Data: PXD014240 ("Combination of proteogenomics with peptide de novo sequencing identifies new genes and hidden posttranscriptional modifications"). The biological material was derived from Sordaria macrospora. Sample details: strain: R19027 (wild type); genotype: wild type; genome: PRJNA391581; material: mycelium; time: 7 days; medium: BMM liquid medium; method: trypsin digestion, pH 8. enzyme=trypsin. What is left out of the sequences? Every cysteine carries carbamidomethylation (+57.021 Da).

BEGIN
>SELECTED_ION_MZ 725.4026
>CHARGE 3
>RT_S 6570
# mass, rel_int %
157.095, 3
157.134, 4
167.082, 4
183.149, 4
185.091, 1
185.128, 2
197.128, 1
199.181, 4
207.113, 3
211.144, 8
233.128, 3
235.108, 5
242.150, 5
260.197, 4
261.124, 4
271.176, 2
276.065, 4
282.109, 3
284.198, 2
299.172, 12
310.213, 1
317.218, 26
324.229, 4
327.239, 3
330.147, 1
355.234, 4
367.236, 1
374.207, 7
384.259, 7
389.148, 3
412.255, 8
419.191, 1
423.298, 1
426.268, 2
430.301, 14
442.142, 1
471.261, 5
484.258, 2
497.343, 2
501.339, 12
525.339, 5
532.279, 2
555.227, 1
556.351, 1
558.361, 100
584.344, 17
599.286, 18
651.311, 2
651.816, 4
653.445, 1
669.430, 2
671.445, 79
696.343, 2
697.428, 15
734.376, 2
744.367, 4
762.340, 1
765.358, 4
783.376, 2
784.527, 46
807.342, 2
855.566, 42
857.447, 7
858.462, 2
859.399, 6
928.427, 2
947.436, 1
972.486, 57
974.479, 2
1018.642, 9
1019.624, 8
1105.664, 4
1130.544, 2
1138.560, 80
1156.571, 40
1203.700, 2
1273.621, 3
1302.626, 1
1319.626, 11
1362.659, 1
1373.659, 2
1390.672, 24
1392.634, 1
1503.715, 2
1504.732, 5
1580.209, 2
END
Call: LPYPLLCDPSYALIGAIGLK
Probability: 98%
Calculated monoisotopic mass: 2173.1857 Da
Error: +0.1 ppm
Share of listed intensity explained: 86%
Cleavages seen: 16 of 19
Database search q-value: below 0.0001
Protein match: thioredoxin-dependent peroxiredoxin (SMACR_05546, A0A8S8ZXN1)
Residues: 175-194
Order not shown by the fragments: L1-P2, C7-D8, L19-K20
Interpreted peaks: 558.361 -> y6; 1138.560 -> b10-H2O; 671.445 -> y7; 972.486 -> b8; 784.527 -> y8; 855.566 -> y9; 1156.571 -> b10; 317.218 -> y3; 1390.672 -> b12; 599.286 -> int(PLLCD); 584.344 -> b5; 697.428 -> b6; 430.301 -> y4; 299.172 -> int(GAIG); 501.339 -> y5; 1319.626 -> b11; 211.144 -> b2; 384.259 -> y8-NH3^2; 374.207 -> b3; 235.108 -> int(YA); 242.150 -> int(IGA); 471.261 -> b4; 276.065 -> int(CD); 167.082 -> int(PS-H2O); 324.229 -> int(PLL); 183.149 -> a2; 261.124 -> int(PY); 157.134 -> int(AL-CO); 260.197 -> y2; 1105.664 -> y11; 355.234 -> int(ALIG); 207.113 -> int(YA-CO); 233.128 -> int(PY-CO); 389.148 -> int(LCD); 484.258 -> int(PLLC); 532.279 -> int(PSYAL); 669.430 -> a6; 185.128 -> int(AL); 696.343 -> int(PLLCDP); 284.198 -> int(LIG); 419.191 -> int(PSYA); 185.091 -> int(PS); 556.351 -> a5